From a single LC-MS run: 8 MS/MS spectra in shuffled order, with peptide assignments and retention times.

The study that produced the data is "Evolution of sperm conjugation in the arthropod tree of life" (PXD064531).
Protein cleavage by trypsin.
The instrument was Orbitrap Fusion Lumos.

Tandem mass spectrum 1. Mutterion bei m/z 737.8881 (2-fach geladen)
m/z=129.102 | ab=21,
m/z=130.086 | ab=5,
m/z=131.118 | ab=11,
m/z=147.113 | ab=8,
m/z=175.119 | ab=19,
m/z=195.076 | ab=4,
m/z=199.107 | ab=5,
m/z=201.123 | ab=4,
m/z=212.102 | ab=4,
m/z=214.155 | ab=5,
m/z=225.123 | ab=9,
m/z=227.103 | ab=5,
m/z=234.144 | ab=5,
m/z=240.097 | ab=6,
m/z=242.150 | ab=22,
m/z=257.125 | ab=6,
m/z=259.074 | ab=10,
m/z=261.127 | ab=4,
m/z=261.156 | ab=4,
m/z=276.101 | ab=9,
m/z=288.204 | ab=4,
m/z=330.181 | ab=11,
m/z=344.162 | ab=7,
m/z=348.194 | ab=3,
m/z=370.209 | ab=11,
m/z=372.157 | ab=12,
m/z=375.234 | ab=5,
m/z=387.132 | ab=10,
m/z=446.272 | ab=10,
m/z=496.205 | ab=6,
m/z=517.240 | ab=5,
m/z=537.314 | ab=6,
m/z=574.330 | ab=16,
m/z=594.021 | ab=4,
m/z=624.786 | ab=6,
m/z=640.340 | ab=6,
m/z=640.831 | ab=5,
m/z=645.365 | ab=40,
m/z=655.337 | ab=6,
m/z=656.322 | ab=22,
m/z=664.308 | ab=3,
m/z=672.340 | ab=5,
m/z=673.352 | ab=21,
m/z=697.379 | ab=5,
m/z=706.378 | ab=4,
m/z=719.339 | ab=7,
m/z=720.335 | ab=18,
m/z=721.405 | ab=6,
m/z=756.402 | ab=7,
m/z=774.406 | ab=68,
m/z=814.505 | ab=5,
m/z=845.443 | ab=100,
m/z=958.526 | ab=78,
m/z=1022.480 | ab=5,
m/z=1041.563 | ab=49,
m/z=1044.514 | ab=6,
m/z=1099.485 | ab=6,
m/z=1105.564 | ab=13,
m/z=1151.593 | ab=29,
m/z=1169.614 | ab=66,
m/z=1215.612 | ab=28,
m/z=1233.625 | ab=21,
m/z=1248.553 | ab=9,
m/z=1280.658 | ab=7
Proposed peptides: {"LQQM[Oxidation]LAEAQASLR": "confident, 99%"}
Assignments:
y1 175.119
internal SL 201.123
a2 214.155
b2-NH3 225.123
b2 242.150
internal QQ 257.125
internal M[Oxidation]L 261.127
internal QM[Oxidation] 276.101
y2 288.204
b3 370.209
y3 375.234
y4 446.272
b4 517.240
y5 574.330
y6 645.365
y12-H2O^2+ 672.340
y7-H2O 756.402
y7 774.406
y8 845.443
y9 958.526
y10-CH4SO 1041.563
y10 1105.564
y11-H2O 1215.612
y11 1233.625
Recorded at 58.1 min

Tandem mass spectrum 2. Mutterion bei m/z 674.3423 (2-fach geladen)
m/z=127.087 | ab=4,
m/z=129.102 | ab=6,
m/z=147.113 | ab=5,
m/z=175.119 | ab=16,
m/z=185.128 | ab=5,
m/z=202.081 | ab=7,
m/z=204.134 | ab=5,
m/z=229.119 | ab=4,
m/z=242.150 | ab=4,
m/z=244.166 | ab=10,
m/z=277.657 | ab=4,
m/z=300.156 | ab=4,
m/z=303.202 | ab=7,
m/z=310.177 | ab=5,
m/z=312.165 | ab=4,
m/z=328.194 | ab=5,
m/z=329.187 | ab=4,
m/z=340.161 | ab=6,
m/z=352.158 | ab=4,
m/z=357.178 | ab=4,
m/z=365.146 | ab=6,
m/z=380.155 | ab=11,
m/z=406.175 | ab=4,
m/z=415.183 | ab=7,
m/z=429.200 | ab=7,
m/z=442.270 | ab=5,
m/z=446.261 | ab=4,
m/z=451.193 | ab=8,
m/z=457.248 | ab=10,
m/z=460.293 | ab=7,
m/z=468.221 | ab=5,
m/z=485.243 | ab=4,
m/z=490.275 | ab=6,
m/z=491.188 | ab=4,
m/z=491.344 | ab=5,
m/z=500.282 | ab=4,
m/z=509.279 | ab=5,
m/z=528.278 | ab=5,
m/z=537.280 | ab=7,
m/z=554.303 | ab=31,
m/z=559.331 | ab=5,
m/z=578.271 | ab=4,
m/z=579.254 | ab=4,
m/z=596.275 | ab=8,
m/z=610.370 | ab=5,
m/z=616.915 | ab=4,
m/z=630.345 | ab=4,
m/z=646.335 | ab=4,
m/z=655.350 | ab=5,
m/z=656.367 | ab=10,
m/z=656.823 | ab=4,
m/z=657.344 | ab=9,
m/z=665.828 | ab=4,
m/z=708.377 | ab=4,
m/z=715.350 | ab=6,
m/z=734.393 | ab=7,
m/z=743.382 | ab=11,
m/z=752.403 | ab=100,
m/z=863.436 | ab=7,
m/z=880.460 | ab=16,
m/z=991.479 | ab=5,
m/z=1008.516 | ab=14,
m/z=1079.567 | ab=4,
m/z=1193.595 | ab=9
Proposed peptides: {"GPGGAQQPTPPANR": "confident, 99%"}
Assignments:
a2 127.087
y1 175.119
a5 312.165
b5 340.161
b6-NH3 451.193
y4 457.248
b6 468.221
y5-NH3 537.280
y5 554.303
b7-H2O 578.271
b7-NH3 579.254
b7 596.275
y6 655.350
p-NH3^2+ 665.828
y7-H2O 734.393
y7 752.403
y8-NH3 863.436
y8 880.460
y9-NH3 991.479
y9 1008.516
y10 1079.567
y12 1193.595
Recorded at 32.1 min

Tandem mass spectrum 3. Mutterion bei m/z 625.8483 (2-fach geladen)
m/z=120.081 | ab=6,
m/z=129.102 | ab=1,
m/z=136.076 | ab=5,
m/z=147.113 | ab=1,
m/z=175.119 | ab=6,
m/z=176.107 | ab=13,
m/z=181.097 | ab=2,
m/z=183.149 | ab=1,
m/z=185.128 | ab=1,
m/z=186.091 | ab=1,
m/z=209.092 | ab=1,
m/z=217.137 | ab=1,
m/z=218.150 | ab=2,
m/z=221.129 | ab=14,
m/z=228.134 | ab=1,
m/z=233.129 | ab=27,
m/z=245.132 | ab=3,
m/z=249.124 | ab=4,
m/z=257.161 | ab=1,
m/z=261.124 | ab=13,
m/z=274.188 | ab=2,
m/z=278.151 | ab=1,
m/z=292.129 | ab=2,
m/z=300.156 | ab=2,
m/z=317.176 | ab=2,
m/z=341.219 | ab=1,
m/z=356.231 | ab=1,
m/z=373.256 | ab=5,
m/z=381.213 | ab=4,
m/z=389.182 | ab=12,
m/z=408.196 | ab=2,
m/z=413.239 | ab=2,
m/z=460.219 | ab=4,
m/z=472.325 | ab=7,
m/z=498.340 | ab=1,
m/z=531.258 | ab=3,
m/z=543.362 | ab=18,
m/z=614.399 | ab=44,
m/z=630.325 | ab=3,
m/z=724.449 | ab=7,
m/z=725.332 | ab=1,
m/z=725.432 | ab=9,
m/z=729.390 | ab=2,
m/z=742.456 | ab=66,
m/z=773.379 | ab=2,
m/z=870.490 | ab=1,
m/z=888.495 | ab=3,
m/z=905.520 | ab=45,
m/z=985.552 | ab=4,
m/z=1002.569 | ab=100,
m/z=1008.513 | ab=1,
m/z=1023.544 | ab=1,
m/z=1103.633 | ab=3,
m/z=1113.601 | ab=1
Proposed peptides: {"FTPYQAAVVVR": "confident, 99%"}
Assignments:
Imm-F 120.081
Imm-Y 136.076
y1 175.119
a2 221.129
internal PY-CO 233.129
b2 249.124
y2-NH3 257.161
internal PY 261.124
y2 274.188
internal YQ 292.129
internal AAVV 341.219
y3-NH3 356.231
y3 373.256
internal PYQ 389.182
internal PYQA 460.219
y4 472.325
internal PYQAA 531.258
y5 543.362
y6 614.399
internal PYQAAV 630.325
y7-NH3 725.432
y7 742.456
y8-NH3 888.495
y8 905.520
y9-NH3 985.552
y9 1002.569
Recorded at 69.7 min

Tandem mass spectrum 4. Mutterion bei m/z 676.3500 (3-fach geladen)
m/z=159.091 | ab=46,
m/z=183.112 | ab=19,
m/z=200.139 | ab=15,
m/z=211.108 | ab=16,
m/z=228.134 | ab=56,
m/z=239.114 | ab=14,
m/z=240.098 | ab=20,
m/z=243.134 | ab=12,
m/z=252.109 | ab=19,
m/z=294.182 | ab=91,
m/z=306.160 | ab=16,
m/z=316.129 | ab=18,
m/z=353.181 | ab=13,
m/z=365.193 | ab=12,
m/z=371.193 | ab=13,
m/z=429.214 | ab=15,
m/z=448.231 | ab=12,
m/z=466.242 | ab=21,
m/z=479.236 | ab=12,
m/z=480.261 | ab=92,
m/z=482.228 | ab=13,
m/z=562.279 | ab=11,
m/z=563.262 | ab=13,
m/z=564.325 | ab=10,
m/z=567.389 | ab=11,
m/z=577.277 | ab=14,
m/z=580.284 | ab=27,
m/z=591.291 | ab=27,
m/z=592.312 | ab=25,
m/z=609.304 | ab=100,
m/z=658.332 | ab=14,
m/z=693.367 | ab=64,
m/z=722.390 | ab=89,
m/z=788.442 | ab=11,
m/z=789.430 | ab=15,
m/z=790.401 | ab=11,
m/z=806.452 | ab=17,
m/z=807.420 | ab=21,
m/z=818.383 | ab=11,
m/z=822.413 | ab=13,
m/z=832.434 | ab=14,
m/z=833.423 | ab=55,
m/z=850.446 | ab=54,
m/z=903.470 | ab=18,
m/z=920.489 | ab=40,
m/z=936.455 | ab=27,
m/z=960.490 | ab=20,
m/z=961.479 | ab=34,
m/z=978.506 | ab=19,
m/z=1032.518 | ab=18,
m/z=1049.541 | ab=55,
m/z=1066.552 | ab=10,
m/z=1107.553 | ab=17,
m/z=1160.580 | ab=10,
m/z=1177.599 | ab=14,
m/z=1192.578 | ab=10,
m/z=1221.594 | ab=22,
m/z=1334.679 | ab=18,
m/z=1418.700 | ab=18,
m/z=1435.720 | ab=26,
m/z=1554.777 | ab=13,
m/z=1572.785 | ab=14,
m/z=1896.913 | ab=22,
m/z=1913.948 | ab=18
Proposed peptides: {"INLNHTLNEQQIEWFK": "confident, 99%"}
Assignments:
Imm-W 159.091
a2 200.139
b2-NH3 211.108
b2 228.134
internal HT 239.114
internal IE 243.134
internal NH 252.109
y2 294.182
internal EW 316.129
y5-NH3^2+ 353.181
internal LNH 365.193
internal QIE 371.193
internal IEW 429.214
internal LNHT 466.242
internal NLNH 479.236
y3 480.261
y4-H2O 591.291
y4 609.304
b6 693.367
y5 722.390
b7-H2O 788.442
b7-NH3 789.430
b7 806.452
y6-H2O 832.434
y6-NH3 833.423
y6 850.446
b8-NH3 903.470
b8 920.489
y7-H2O 960.490
y7-NH3 961.479
y7 978.506
b9-NH3 1032.518
b9 1049.541
y8 1107.553
b10-NH3 1160.580
b10 1177.599
y9 1221.594
y10 1334.679
y11-NH3 1418.700
y11 1435.720
y12-H2O 1554.777
y12 1572.785
y15-NH3 1896.913
y15 1913.948
Recorded at 86.0 min

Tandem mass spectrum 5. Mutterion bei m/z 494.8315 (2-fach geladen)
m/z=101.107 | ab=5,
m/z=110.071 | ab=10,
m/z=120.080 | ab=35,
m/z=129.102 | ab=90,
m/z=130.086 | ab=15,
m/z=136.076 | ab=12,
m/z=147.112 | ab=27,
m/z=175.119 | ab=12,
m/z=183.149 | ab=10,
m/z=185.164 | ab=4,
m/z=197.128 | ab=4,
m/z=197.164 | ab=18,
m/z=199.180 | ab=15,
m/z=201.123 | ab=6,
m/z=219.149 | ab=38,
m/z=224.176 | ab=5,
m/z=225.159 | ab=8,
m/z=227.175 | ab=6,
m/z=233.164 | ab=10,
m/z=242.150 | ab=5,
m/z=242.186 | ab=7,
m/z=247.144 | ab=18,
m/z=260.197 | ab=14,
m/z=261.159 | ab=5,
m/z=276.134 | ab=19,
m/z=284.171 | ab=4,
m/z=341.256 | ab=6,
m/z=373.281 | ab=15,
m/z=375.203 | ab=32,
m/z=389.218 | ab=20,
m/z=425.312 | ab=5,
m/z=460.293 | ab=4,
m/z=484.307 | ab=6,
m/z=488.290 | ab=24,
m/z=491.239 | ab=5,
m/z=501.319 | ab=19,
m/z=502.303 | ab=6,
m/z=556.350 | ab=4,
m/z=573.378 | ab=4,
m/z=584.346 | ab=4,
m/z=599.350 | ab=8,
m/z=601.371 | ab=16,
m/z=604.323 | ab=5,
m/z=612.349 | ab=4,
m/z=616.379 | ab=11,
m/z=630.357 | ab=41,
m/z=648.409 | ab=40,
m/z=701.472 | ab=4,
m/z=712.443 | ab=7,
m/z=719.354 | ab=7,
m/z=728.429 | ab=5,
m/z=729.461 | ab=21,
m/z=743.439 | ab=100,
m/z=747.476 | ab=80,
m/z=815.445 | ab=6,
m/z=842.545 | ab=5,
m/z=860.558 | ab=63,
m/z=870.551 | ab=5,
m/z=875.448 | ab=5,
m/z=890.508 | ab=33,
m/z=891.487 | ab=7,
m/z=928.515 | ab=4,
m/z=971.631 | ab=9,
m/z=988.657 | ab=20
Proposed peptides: {"KLFLNIIK": "confident, 99%"}
Assignments:
a1 101.107
Imm-F 120.080
y1-H2O 129.102
y1-NH3 130.086
y1 147.112
b2-H2O 224.176
b2-NH3 225.159
b2 242.186
y2 260.197
y3 373.281
internal FLN 375.203
b5-NH3 599.350
b5 616.379
a6 701.472
b6-NH3 712.443
b6 729.461
y6 747.476
b7 842.545
y7 860.558
p 988.657
Recorded at 78.3 min

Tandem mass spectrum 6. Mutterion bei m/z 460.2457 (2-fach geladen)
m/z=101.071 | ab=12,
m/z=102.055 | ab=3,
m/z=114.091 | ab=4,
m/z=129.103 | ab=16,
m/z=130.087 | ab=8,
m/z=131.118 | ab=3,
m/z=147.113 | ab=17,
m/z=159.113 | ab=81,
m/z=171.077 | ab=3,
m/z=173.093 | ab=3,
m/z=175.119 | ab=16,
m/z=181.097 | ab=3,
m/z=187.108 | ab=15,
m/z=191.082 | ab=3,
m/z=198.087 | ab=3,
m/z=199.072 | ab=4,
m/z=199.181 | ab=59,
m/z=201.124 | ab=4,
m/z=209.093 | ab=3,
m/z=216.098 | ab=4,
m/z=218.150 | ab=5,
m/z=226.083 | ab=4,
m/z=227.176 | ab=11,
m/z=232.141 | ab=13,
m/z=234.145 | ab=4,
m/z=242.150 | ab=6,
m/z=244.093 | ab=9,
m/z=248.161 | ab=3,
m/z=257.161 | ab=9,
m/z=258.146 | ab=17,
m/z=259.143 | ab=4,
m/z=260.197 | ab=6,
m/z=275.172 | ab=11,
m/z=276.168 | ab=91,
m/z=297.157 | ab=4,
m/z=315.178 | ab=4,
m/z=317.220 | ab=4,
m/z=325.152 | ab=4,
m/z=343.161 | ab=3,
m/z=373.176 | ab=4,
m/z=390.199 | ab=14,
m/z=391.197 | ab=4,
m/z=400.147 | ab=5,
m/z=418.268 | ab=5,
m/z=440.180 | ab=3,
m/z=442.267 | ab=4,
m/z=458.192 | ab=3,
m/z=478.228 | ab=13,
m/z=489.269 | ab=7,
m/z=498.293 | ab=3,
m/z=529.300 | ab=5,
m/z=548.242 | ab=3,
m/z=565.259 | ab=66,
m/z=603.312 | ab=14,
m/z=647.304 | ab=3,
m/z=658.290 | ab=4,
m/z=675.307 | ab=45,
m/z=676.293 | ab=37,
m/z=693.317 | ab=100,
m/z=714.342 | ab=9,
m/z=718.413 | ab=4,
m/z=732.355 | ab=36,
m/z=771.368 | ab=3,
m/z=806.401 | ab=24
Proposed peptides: {"LLQSSDTR": "confident, 99%"}
Assignments:
Imm-Q 101.071
y1 175.119
internal QS-H2O 198.087
a2 199.181
internal QS 216.098
b2 227.176
internal LQ 242.150
y2-NH3 259.143
y2 276.168
y3 391.197
b4 442.267
y4 478.228
b5 529.300
y5 565.259
y6-H2O 675.307
y6-NH3 676.293
y6 693.317
y7 806.401
Recorded at 29.6 min

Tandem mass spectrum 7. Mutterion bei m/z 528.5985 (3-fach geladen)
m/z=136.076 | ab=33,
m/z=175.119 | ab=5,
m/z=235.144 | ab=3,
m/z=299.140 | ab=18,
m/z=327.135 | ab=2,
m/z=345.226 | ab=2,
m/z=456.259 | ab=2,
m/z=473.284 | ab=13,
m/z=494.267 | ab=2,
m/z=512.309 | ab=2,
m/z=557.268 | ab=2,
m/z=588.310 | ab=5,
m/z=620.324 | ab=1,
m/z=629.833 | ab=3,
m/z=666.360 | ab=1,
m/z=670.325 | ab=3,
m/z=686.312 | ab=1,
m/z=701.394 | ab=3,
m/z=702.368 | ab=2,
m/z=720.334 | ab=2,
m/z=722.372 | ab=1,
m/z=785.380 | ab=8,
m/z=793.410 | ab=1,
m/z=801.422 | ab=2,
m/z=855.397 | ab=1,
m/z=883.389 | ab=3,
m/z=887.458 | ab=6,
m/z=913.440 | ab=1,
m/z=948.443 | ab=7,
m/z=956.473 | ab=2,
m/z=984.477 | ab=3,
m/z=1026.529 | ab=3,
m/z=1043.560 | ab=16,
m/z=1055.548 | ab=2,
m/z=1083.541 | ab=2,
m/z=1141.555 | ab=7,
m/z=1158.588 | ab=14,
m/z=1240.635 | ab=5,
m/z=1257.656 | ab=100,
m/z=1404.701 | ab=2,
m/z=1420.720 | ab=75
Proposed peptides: {"YYVDRGELDQAVR": "confident, 99%"}
Assignments:
Imm-Y 136.076
y1 175.119
a2 299.140
b2 327.135
y3 345.226
y4-NH3 456.259
y4 473.284
y5 588.310
y11-H2O^2+ 620.324
y6 701.394
a7 855.397
b7 883.389
y8 887.458
y9-NH3 1026.529
y9 1043.560
y10-NH3 1141.555
y10 1158.588
y11-NH3 1240.635
y11 1257.656
y12 1420.720
Recorded at 59.6 min

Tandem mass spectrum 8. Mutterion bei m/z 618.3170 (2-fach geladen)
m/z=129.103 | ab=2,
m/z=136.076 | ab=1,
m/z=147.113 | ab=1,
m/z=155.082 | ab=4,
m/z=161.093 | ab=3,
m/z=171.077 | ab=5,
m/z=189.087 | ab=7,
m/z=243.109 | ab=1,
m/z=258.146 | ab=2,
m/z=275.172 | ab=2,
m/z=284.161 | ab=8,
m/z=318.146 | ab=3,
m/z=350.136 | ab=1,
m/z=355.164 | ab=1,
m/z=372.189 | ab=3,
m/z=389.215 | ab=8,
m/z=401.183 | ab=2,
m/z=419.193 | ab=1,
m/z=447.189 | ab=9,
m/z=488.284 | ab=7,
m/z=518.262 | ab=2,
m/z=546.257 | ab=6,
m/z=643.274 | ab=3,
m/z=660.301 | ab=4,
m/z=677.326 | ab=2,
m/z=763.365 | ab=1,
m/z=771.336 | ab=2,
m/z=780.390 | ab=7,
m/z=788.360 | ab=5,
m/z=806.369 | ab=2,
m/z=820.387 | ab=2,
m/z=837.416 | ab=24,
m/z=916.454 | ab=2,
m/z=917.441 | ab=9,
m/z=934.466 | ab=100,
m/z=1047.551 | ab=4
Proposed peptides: {"TSLPGYEVNQK": "confident, 99%"}
Assignments:
y1-H2O 129.103
Imm-Y 136.076
y1 147.113
internal PG 155.082
a2 161.093
b2-H2O 171.077
b2 189.087
internal NQ 243.109
y2-NH3 258.146
y2 275.172
b3-H2O 284.161
internal PGY 318.146
internal GYE 350.136
y3-NH3 372.189
y3 389.215
internal PGYE 447.189
y4 488.284
internal PGYEV 546.257
internal PGYEVN 660.301
y6-NH3 763.365
y6 780.390
y7-NH3 820.387
y7 837.416
y8-H2O 916.454
y8-NH3 917.441
y8 934.466
y9 1047.551
Recorded at 50.9 min